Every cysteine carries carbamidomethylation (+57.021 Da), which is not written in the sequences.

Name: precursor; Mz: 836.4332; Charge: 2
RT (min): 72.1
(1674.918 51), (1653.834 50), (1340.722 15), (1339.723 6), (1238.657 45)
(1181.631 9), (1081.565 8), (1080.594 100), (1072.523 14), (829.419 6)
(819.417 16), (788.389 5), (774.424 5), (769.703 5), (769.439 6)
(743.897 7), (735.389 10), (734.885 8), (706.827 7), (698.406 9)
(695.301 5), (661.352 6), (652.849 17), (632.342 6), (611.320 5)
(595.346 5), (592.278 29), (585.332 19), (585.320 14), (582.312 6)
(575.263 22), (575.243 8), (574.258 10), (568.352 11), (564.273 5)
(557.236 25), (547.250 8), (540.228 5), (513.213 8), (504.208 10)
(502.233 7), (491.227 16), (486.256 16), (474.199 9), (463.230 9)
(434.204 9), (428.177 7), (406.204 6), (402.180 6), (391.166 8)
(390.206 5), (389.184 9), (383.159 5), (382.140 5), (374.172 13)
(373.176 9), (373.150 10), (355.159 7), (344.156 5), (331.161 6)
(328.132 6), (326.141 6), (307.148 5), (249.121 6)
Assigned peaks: 1080.594: y10, 1238.657: y12, 592.278: b6, 486.256: y4, 491.227: b5, 585.320: y5, 735.389: y14-NH3^2+, 574.258: b6-H2O, 373.176: y3, 463.230: a5, 474.199: b5-NH3, 434.204: b4, 698.406: y6, 1181.631: y11, 575.243: b6-NH3, 734.885: y14-H2O^2+, 743.897: y14^2+, 355.159: y3-H2O, 661.352: y13-H2O^2+, 1339.723: y13, 582.312: y11-H2O^2+, 595.346: internal-PDGLIV, 611.320: y12-NH3^2+
Peptide call: ANFTGTPDGLIVIEN[Ammonia-loss]K 70%; or something unlisted 30%
Measured neutral mass: 1670.852 Da

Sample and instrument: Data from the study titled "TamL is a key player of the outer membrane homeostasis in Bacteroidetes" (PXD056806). Taxon: Flavobacterium johnsoniae. Recorded for this sample: medium: CYE medium. Peptides were produced with trypsin as the protease. Spectra were acquired on timsTOF Pro.